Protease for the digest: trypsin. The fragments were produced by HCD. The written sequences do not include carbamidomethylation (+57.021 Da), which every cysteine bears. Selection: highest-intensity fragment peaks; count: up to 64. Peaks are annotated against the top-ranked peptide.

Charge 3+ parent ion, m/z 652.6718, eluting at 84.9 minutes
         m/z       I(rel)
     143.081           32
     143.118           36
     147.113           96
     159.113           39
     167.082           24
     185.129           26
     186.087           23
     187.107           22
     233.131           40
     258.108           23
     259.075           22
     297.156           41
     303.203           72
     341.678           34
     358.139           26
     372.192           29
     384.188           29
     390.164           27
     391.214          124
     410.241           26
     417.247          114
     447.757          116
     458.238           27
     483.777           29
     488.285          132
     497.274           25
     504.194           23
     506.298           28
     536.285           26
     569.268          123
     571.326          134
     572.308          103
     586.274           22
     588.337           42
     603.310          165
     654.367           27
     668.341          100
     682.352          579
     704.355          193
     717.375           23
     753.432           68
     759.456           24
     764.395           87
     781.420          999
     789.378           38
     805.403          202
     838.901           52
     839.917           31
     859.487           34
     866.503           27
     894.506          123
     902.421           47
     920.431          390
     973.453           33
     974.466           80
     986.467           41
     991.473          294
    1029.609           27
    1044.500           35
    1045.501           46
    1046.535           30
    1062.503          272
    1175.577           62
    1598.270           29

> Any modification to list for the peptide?
None.

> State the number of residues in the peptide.
A total of 21 residues.

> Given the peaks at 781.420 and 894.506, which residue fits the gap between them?
The step is 113.086; leucine or isoleucine (L/I) has residue mass 113.084 and matches it.

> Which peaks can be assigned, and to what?
  143.081 int. AA
  147.113 y1+
  185.129 int. LA
  186.087 int. GQ
  258.108 int. AAD
  297.156 int. PAGA
  303.203 y3+
  384.188 int. PAGAS
  410.241 b5+
  417.247 y4+
  488.285 y5+
  497.274 b6+
  536.285 b7-H2O+
  586.274 y6-NH3+
  603.310 y6+
  682.352 b8+
  704.355 y7+
  764.395 b9-NH3+
  781.420 b9+
  805.403 y8+
  894.506 b10+
  902.421 y9-H2O+
  920.431 y9+
  973.453 y10-H2O+
  991.473 y10+
  1044.500 y11-H2O+
  1062.503 y11+
  1175.577 y12+

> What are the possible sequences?
LPAGASGQVLAADTTDANGVK, secure

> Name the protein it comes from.
Cell wall surface anchor family protein (Bd3182, Q6MIH5, Bdellovibrio bacteriovorus), residues 475 to 495.

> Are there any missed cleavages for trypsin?
No missed cleavages.